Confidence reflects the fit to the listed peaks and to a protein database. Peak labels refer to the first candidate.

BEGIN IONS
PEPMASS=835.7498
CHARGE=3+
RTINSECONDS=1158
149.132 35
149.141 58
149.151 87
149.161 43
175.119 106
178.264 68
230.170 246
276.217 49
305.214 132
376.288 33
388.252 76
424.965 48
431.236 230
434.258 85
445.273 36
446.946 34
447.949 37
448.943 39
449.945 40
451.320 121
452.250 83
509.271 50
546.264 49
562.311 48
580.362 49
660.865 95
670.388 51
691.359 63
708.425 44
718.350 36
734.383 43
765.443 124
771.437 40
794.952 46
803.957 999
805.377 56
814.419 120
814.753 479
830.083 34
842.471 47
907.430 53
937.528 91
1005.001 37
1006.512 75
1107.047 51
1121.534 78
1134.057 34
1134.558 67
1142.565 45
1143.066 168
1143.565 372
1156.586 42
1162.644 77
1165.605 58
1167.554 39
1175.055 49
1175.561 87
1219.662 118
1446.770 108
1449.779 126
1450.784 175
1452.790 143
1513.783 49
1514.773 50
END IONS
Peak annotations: 175.119 is y1 +R | 431.236 is y4 +NAA | 546.264 is y5 +D | 718.350 is y7 +AT | 805.377 is y8 +S | 434.258 is b1 +(+304.21)-E | 562.311 is b2 +Q | 691.359 is b3 +E | 907.430 is b5 +SE | 1006.512 is b6 +V | 1121.534 is b7 +D | 1219.662 is y9-H2O | 814.419 is precursor-CH4SO^3 | 830.083 is precursor-NH3^3 | 305.214 is intact tag
Putative peptide: (+304.21)-EQESEVDM(+15.99)K(+304.21)SATDNAAR
Confidence: 99%
Elemental formula: C89[13C]14H171N25[15N]4O40S
Error: -1.4 ppm
Intensity explained: 20%
Bonds covered: 11 of 16
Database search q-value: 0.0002
Protein match: NADH dehydrogenase [ubiquinone] iron-sulfur protein 8, mitochondrial (Ndufs8, Q8K3J1)
Measured neutral mass: 2504.228 Da
Probably mixed in: (+304.21)-M(+15.99)GPGATAGGAEK(+304.21) (2+, m/z 835.95): 451.320 is y1 | 509.271 is b2 | 580.362 is y2 | 708.425 is y4 | 734.383 is b5 | 765.443 is y5 | 937.528 is y7 | 1162.644 is y10

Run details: The analysed material came from Mus musculus. Recorded for this sample: material: heart. Peptides were produced with trypsin as the protease. Data were collected with HCD fragmentation on Orbitrap Fusion Lumos.